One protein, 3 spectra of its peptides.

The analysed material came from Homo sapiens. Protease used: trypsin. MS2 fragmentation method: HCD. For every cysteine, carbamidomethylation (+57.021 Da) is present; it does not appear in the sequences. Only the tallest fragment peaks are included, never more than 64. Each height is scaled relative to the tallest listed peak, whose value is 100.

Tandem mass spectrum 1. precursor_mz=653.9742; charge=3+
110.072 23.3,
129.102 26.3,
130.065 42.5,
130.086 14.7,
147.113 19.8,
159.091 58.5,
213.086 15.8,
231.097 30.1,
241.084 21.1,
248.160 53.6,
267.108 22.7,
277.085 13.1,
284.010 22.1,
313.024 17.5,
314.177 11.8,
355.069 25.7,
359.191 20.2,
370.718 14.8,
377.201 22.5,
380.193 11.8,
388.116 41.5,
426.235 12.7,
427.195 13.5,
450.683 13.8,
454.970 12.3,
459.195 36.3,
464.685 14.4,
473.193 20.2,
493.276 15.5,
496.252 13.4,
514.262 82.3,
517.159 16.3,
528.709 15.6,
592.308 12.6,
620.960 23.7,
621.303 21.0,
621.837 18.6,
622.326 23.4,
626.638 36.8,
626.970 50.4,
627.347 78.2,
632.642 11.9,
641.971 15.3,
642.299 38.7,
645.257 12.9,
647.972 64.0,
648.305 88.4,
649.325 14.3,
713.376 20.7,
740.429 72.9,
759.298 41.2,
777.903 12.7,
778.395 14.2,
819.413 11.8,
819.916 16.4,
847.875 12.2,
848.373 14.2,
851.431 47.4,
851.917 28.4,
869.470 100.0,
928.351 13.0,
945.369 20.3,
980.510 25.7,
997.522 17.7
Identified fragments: 147.11 y(1) +K | 248.16 y(2) +T | 377.20 y(3) +E | 514.26 y(4) +H | 627.35 y(5) +L | 314.18 y(5)++ | 740.43 y(6) +L | 370.72 y(6)++ | 869.47 y(7) +E | 997.52 y(8) +Q | 592.31 y(9)++ +W | 649.33 y(10)++ +N | 713.38 y(11)++ +K | 777.90 y(12)++ +E | 129.10 y(1)-H2O | 130.09 y(1)-NH3 | 359.19 y(3)-H2O | 496.25 y(4)-H2O | 426.24 y(7)-H2O++ | 980.51 y(8)-NH3 | 241.08 b(2)-H2O | 388.12 b(3)-H2O | 517.16 b(4)-H2O | 645.26 b(5)-H2O | 759.30 b(6)-H2O | 945.37 b(7)-H2O | 473.19 b(7)-H2O++ | 847.88 b(13)-H2O++ | 848.37 b(13)-NH3++ | 231.10 a(2) | 632.64 p-CH4SO+++ | 647.97 p-H2O+++ | 648.31 p-NH3+++ | 267.11 internal-HE | 277.09 internal-EM(+15.99) | 380.19 internal-LHE | 493.28 internal-ELLH | 110.07 immonium H | 159.09 immonium W
First choice: EEM(+15.99)EKNWQELLHETK
How sure: 99%

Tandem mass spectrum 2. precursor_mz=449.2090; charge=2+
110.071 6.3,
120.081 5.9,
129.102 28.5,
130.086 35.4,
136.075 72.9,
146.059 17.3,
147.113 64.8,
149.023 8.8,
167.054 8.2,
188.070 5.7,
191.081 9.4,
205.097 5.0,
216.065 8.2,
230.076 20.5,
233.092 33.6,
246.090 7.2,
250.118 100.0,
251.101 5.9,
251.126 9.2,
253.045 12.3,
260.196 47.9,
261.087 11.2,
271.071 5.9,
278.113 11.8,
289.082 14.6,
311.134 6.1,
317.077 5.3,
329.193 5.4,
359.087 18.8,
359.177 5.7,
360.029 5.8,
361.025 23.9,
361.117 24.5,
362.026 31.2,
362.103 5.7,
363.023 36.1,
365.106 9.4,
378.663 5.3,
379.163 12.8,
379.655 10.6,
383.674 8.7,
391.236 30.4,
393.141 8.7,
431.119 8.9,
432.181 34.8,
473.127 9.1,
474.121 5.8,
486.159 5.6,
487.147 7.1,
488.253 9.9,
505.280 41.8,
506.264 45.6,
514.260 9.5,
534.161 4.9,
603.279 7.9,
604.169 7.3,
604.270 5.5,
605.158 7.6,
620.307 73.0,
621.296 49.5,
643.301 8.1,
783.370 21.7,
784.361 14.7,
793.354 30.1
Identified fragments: 147.11 y(1) +K | 260.20 y(2) +L | 391.24 y(3) +M | 505.28 y(4) +N | 620.31 y(5) +D | 783.37 y(6) +Y | 278.11 b(2) +NY | 393.14 b(3) +D | 129.10 y(1)-H2O | 130.09 y(1)-NH3 | 488.25 y(4)-NH3 | 603.28 y(5)-NH3 | 383.67 y(6)-NH3++ | 261.09 b(2)-NH3 | 250.12 a(2) | 230.08 internal-DN | 246.09 internal-NM | 359.18 internal-NML | 361.12 internal-DNM | 136.08 immonium Y
First choice: NYDNMLK
How sure: 99%

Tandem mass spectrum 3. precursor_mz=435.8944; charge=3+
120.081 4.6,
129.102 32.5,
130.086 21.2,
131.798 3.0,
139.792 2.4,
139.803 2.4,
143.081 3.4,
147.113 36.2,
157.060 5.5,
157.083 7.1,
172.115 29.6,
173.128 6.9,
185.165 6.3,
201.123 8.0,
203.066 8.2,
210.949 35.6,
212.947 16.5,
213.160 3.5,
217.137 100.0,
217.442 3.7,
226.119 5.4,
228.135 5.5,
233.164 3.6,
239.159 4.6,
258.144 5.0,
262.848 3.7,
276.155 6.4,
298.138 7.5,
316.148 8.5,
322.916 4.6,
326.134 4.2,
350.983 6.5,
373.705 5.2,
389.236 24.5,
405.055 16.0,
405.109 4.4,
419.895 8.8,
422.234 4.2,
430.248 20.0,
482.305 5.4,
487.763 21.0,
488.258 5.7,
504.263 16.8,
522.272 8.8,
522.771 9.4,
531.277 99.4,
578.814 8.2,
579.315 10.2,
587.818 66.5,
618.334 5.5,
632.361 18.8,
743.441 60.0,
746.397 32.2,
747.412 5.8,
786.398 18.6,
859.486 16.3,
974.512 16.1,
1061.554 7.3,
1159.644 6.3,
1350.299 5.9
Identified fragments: 147.11 y(1) +K | 276.16 y(2) +E | 389.24 y(3) +L | 504.26 y(4) +D | 632.36 y(5) +K | 746.40 y(6) +N | 373.71 y(6)++ | 859.49 y(7) +L | 430.25 y(7)++ | 974.51 y(8) +D | 487.76 y(8)++ | 1061.55 y(9) +S | 531.28 y(9)++ | 587.82 y(10)++ +L | 129.10 y(1)-H2O | 130.09 y(1)-NH3 | 258.14 y(2)-H2O | 522.27 y(9)-H2O++ | 578.81 y(10)-H2O++ | 217.14 a(2) | 173.13 internal-LS-CO | 201.12 internal-LS | 203.07 internal-SD | 228.14 internal-LN | 298.14 internal-LSD-H2O | 316.15 internal-LSD | 522.77 y(9)-H2O++ isotope | 579.32 y(10)-H2O++ isotope
First choice: MLSDLNKDLEK
How sure: 99%

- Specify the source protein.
  Synaptonemal complex central element protein 3 (SYCE3, A1L190).

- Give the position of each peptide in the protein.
  NYDNMLK (10-16), MLSDLNKDLEK (17-27), EEMEKNWQELLHETK (71-85).

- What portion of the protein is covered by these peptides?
  covered=33; length=88 residues; coverage=38%